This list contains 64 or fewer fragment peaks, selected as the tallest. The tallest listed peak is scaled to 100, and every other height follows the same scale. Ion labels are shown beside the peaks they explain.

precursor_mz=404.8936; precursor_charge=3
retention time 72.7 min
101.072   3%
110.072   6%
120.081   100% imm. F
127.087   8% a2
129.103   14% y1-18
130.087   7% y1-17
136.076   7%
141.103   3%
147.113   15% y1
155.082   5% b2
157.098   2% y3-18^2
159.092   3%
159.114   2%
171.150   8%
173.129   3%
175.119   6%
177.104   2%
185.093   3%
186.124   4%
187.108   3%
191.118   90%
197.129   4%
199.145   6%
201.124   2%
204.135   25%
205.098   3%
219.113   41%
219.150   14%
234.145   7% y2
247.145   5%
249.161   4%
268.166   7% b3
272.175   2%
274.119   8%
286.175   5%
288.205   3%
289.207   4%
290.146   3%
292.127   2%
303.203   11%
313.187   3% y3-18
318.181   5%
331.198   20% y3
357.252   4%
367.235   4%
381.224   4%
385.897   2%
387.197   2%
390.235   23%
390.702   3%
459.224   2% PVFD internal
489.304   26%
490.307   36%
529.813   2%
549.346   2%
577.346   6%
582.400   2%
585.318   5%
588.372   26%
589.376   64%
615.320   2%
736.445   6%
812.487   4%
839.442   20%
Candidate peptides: {"AT(-h2o)IRPVFDPSK": "20%", "ATIRPVFD(-h2o)PSK": "10%"}
Precursor neutral mass: 1211.659 Da

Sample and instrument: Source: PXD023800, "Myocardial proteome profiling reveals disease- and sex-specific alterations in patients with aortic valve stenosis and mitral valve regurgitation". Taxonomy: Homo sapiens. SDS lysis, bead homogenisation, SP3 clean-up, trypsin/LysC digestion, StageTips; pooled peptide reference; nanoLC C18 200-min gradient; Q Exactive HF-X Top20 DDA (reference) or Orbitrap Fusion (individual samples); label-free. The sample: run type: pooled QC; method: Q Exactive HF-X, label-free data-dependent acquisition, unfractionated. Cleaved with trypsin. The peptide ions were fragmented by HCD.